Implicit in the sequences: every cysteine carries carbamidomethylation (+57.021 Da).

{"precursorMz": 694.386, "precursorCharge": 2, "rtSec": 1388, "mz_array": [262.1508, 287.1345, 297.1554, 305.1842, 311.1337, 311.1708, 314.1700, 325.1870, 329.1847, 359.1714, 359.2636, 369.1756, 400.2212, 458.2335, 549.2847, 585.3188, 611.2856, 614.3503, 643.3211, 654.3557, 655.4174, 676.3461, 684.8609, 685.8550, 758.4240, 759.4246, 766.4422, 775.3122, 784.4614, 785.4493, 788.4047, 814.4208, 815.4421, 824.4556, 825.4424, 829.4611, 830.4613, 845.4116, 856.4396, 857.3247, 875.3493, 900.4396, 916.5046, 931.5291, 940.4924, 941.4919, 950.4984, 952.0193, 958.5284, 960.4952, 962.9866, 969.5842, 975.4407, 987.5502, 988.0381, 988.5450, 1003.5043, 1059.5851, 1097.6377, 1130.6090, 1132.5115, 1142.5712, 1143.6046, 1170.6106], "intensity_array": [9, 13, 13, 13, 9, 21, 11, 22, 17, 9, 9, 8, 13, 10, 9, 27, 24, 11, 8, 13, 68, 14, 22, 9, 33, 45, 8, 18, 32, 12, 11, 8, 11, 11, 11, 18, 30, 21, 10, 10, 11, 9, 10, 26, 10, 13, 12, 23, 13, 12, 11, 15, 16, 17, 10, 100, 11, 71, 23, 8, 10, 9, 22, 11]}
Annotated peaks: 359.2636 = y3 +IVK, 655.4174 = y6 +PAQ, 784.4614 = y7 +E, 931.5291 = y8 +F, 988.5450 = y9 +G, 1059.5851 = y10 +A, 329.1847 = b3 +LSQ, 400.2212 = b4 +A, 1142.5712 = b11, 766.4422 = y7-H2O, 1170.6106 = y11-NH3, 585.3188 = y11-H2O++, 311.1708 = b3-H2O, 287.1345 = int. SQA, 297.1554 = int. PAQ
Best hit: LSQAGFEPAQIVK (confidence 50%) / LSQAGFEPAQLVK (confidence 50%)
Neutral mass: 1386.757 Da

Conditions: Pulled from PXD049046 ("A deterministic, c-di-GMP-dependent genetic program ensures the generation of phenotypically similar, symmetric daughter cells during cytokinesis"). In terms of species, the sample is from Myxococcus xanthus. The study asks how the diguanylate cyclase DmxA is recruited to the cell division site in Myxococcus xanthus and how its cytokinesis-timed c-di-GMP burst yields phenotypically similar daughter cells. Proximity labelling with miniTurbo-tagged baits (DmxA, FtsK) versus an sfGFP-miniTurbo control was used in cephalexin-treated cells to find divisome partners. The sample: material: cells; treatment: biotin 100 µM and cephalexin 35 µg/ml; time: 4 h; medium: 1% CTT liquid medium; extract: streptavidin enrichment of biotinylated proteins, on-bead tryptic digest. The proteins were cleaved with trypsin. Run on Orbitrap Exploris 480, fragmented with HCD.